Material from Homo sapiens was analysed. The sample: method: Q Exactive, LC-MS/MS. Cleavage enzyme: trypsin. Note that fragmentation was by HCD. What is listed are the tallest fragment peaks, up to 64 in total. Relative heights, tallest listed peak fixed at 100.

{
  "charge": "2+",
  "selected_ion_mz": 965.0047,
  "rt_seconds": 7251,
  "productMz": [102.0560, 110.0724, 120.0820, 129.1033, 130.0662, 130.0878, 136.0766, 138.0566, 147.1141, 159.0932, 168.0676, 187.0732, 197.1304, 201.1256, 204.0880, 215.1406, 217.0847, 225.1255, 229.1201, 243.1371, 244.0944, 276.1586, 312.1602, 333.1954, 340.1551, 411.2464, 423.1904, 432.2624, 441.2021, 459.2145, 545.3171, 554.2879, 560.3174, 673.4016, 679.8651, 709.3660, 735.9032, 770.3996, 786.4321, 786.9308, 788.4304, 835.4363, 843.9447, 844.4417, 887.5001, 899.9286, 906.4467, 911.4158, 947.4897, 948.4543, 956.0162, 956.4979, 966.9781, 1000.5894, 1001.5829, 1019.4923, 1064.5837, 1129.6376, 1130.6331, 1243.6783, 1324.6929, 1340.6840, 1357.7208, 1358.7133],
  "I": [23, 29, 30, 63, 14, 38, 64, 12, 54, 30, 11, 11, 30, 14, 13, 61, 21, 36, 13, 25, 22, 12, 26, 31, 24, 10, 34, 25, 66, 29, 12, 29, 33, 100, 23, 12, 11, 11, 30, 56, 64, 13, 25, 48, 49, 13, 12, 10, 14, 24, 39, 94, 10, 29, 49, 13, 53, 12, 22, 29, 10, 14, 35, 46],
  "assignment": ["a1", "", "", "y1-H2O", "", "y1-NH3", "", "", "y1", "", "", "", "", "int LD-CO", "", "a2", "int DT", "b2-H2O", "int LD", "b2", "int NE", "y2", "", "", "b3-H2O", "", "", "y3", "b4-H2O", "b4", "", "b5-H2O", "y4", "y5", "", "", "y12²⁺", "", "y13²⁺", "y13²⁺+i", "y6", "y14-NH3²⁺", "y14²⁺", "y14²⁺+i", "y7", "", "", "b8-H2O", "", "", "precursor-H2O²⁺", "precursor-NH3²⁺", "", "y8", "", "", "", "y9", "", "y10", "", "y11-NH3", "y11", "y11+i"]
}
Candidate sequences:
  ELDTLNNEIVDLQREK, 0.99
PTMs: none; Molecular formula: C81H137N23O31; Theoretical neutral mass: 1927.9851 Da; Precursor mass error: +5.1 ppm; Explained intensity: 68%; Backbone bonds with an ion: 14 of 15; Precursor neutral mass: 1927.995 Da; Order not fixed by the main ion series: E1-L2